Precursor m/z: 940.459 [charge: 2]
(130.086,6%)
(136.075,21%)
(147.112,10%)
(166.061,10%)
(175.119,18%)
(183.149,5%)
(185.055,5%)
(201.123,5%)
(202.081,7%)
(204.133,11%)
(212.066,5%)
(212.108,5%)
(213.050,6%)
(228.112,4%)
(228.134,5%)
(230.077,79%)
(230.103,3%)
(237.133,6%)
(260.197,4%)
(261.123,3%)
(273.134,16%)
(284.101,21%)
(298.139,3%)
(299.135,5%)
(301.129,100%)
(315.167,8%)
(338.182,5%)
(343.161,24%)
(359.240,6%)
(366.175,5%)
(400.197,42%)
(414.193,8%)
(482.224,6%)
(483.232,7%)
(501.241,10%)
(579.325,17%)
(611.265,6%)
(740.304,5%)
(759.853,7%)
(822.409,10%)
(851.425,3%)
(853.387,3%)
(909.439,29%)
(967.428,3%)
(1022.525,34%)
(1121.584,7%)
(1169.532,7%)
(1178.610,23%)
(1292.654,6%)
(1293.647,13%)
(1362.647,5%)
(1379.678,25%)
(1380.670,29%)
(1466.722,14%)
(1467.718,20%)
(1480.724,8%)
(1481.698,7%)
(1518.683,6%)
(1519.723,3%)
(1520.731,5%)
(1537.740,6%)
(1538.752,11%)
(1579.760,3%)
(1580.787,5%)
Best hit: DNIASSNGVLSNEGYAIR, very high, 99%
Modified residues: none; Elemental formula: C78H126N24O30; Calculated mass: 1878.9072 Da; Bonds covered: 13 of 17; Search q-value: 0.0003; Precursor neutral mass: 1878.903 Da
Fragment ions: 136.075 is Y immonium | 175.119 is y1 | 201.123 is LS internal | 202.081 is a2 | 212.066 is b2-18 | 213.050 is b2-17 | 228.134 is NI internal | 230.077 is b2 | 315.167 is a3 | 343.161 is b3 | 359.240 is y3 | 414.193 is b4 | 579.325 is y5 | 822.409 is y7 | 909.439 is y8 | 1022.525 is y9 | 1121.584 is y10 | 1178.610 is y11 | 1292.654 is y12 | 1379.678 is y13 | 1380.670 is y13 iso1 | 1466.722 is y14 | 1467.718 is y14 iso1 | 1520.731 is y15-17

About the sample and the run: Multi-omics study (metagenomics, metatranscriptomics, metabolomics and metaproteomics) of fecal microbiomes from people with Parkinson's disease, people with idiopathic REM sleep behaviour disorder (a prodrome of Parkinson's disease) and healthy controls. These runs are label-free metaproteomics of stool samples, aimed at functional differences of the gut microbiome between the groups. The sample: organism: human gut metagenome; material: feces. Enzymatic digestion was performed using trypsin. What were the spectra measured on? Q Exactive HF.